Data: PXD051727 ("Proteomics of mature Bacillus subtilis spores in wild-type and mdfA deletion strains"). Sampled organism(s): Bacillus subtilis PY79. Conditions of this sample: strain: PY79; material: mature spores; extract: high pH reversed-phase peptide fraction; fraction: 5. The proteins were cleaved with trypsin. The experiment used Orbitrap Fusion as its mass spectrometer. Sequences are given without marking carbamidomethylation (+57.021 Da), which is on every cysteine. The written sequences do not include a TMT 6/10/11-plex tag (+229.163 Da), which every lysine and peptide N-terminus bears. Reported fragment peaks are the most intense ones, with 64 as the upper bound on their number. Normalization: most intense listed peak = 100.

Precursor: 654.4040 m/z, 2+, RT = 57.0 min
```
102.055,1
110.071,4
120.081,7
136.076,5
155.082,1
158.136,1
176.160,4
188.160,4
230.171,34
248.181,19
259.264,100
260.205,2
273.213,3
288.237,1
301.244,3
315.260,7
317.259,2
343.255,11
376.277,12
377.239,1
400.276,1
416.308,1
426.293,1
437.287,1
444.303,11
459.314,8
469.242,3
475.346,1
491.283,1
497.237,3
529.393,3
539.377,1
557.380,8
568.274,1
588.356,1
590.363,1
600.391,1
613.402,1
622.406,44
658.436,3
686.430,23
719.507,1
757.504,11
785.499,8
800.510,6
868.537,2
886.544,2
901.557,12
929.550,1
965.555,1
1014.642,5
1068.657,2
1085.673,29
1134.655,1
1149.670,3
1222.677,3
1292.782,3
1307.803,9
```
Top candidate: LTIEVM[Oxidation]K, probability 60%; else ITIEVM[Oxidation]K, probability 35%
Leucine and isoleucine cannot be told apart here.
Neutral mass: 1306.793 Da
Annotation under the best match: immonium E at 102.06 | tag ion at 230.17 | a1 at 315.26 | b1 at 343.26 | y1 at 376.28 | a2 at 416.31 | b2-H2O at 426.29 | b2 at 444.30 | y2-CH4SO at 459.31 | a3 at 529.39 | b3-H2O at 539.38 | precursor-CH4SO++ at 622.41 | a4 at 658.44 | b4 at 686.43 | a5 at 757.50 | b5 at 785.50 | y5-CH4SO at 800.51 | b6-CH4SO at 868.54 | y6-CH4SO at 901.56 | y6 at 965.56 | precursor at 1307.80